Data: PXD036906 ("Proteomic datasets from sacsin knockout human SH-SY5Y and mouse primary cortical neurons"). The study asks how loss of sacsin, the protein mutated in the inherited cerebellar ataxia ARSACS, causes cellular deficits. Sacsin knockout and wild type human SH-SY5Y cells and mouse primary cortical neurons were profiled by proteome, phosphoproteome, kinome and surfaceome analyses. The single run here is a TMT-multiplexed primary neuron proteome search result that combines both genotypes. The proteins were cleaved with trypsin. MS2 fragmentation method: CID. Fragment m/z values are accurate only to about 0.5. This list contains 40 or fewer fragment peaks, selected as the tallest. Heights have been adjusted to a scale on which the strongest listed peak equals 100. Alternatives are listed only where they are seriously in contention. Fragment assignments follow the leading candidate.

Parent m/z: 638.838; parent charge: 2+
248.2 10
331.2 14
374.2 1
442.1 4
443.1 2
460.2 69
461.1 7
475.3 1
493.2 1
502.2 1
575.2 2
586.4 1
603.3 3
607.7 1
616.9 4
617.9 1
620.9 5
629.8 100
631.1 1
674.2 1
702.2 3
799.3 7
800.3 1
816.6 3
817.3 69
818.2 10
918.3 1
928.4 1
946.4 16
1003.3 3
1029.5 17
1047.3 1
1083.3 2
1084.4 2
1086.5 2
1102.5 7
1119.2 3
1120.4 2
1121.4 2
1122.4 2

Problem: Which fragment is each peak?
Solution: 331.2 -> y3, 460.2 -> y4, 603.3 -> b4, 702.2 -> b5, 817.3 -> b6, 946.4 -> b7, 1003.3 -> b8, 1102.5 -> b9, 442.1 -> y4-H2O, 799.3 -> b6-H2O, 1084.4 -> b9-H2O, 629.8 -> precursor-H2O^2, 461.1 -> y4 13C, 818.2 -> b6 13C

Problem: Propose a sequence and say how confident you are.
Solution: (tmt)-SGTQVDEGVR, probability 99%

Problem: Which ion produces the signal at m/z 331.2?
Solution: The peak at m/z 331.2 comes from y3, that is, the last 3 residues (GVR), charge 1+.

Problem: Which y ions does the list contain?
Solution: y3 and y4.

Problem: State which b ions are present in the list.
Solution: b4, b5, b6, b7, b8 and b9.

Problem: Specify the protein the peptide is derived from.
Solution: Dihydropyrimidinase-related protein 3 (Dpysl3, Q62188), residues 541 to 550.